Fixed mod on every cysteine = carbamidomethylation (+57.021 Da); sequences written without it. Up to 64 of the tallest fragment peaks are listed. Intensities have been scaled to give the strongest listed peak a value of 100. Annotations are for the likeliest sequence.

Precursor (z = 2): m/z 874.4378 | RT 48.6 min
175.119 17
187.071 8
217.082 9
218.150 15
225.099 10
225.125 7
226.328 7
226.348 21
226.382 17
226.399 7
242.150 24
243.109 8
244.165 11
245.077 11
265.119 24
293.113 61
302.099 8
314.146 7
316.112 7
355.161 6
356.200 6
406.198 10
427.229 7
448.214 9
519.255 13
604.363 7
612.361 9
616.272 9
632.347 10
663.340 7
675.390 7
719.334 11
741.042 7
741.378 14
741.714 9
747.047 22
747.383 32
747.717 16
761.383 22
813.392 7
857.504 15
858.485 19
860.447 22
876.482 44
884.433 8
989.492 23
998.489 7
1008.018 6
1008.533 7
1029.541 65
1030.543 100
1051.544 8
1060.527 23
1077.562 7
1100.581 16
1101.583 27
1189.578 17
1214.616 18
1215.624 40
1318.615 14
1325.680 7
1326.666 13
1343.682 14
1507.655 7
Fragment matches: 218.150: y2 | 265.119: a2 | 293.113: b2 | 314.146: int. QNA | 355.161: int. PEQ | 406.198: b3 | 427.229: int. IQNA | 663.340: y12-NH3²⁺ | 675.390: y6 | 719.334: b6 | 1029.541: y9 | 1100.581: y10 | 1214.616: y11
Match: YEIQNAPEQACLLAK
Confidence in the match: 0.99
Chemical formula: C76H122N20O25S; Precursor mass error: -0.0 ppm; Explained intensity: 24%; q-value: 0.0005; Protein match: 14-3-3 protein eta (YWHAH, Q04917); Peptide ends: one end was not made by the enzyme; Order taken from the database: Y1-E2, P7-Q9, A10-L13, A14-K15

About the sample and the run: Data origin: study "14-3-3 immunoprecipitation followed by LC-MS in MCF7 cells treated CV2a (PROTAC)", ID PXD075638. The sample was prepared from Homo sapiens. The sample: strain: MCF7; material: cells; extract: pan-14-3-3 immunoprecipitation. Digestion was done with trypsin. Fragmentation was carried out by HCD, with Orbitrap Exploris 480 as the instrument.